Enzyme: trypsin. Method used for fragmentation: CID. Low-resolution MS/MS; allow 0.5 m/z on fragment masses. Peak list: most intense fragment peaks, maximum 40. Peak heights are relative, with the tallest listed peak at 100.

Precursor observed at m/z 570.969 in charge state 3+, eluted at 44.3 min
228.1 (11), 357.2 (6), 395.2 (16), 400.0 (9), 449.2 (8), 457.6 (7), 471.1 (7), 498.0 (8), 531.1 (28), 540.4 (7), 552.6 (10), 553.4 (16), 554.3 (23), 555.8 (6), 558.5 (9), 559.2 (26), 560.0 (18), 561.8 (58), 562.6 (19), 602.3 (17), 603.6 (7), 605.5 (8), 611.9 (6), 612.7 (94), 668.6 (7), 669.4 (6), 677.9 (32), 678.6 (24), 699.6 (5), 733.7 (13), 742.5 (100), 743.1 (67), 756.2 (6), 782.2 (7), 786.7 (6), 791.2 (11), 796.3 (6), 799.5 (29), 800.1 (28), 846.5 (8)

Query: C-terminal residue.
K = lysine.

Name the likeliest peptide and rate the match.
LNEMYYVGPIQQKK
Probability: 0.99

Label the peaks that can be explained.
- 228.1: b2
- 357.2: b3
- 400.0: y7^2+
- 449.2: y8^2+
- 471.1: b4-NH3
- 531.1: y9^2+ or y4
- 612.7: y10^2+
- 677.9: y11^2+
- 742.5: y12^2+
- 796.3: b6-H2O
- 799.5: y13^2+